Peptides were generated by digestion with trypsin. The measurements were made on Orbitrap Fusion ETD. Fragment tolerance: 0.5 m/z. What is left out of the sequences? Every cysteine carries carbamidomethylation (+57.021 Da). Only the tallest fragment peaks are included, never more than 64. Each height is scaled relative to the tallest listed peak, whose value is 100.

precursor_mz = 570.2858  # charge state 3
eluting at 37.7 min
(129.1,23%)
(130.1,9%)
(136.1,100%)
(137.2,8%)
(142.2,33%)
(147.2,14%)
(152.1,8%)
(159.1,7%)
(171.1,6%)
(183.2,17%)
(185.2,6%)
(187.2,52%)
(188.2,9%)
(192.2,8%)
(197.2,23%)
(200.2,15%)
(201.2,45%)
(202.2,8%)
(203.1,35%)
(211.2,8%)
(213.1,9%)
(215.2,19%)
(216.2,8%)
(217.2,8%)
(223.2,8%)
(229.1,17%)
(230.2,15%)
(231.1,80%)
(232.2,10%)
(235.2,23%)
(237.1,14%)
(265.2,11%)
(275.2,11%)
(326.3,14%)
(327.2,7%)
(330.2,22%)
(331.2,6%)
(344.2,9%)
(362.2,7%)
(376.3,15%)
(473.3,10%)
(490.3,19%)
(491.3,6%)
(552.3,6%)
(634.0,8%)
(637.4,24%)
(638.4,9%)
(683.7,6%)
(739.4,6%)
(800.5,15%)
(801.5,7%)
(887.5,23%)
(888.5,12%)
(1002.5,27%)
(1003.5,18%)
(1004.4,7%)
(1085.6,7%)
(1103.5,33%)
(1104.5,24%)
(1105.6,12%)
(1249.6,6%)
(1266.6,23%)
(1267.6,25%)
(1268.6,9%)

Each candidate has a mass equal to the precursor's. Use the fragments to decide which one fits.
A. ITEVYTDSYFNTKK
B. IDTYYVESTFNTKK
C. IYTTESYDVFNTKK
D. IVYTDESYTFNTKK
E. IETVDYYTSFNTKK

Choose A, ITEVYTDSYFNTKK.

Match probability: 99%
Peak assignments: y1-H2O at 129.1, imm Y at 136.1, y1 at 147.2, a2 at 187.2, b2-H2O at 197.2, b2 at 215.2, y2 at 275.2, b3-H2O at 326.3, b3 at 344.2, y3 at 376.3, y4-NH3 at 473.3, y4 at 490.3, y4+i at 491.3, y9^2 at 552.3, y10^2 at 634.0, y5 at 637.4, y5+i at 638.4, y11^2 at 683.7, y6 at 800.5, y6+i at 801.5, y7 at 887.5, y7+i at 888.5, y8 at 1002.5, y8+i at 1003.5, y9-H2O at 1085.6, y9 at 1103.5, y9+i at 1104.5, y10-NH3 at 1249.6, y10 at 1266.6